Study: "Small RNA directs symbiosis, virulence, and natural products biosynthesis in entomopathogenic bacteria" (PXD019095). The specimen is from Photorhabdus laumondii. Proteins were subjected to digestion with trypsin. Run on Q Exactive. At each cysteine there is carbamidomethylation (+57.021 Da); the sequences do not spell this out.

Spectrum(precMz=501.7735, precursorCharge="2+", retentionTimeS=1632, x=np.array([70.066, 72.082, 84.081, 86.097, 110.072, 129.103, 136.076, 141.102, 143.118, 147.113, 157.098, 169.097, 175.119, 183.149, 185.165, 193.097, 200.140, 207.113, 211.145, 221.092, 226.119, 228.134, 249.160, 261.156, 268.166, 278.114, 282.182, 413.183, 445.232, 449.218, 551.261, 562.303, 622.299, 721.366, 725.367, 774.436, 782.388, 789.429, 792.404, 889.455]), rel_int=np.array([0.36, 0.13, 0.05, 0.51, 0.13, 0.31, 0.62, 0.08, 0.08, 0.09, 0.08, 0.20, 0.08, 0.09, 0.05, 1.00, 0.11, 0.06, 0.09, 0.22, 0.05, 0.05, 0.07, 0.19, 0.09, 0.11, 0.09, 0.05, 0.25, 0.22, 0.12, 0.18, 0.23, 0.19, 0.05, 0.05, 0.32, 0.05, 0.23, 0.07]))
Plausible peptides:
* LPAVATSMGR, 99%
Elemental formula: C42H75N13O13S; Calculated mass: 1001.5328 Da; Intensity explained: 36%; Backbone bonds with an ion: 6 of 9; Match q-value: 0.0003; Protein: Helix-turn-helix domain-containing protein (GPY51_14390, A0A6L9JMI2); Protein positions: 137-146; Organism: Photorhabdus laumondii; Measured neutral mass: 1001.532 Da
Identified fragments: [(86.097, "Imm-L/I"), (70.066, "Imm-P"), (445.232, "y9++"), (792.404, "y8+"), (622.299, "y6+"), (721.366, "y7+"), (72.082, "Imm-V"), (551.261, "y5+"), (183.149, "a2+"), (268.166, "int PAV"), (211.145, "b2+"), (282.182, "b3+"), (175.119, "y1+"), (889.455, "y9+")]
Probably co-isolated: GYGYLGMNK/2 at m/z 501.74, with y1+ 147.113, b2+ 221.092, y2+ 261.156, b3+ 278.114, y4+ 449.218, y5+ 562.303, y6+ 725.367, y7+ 782.388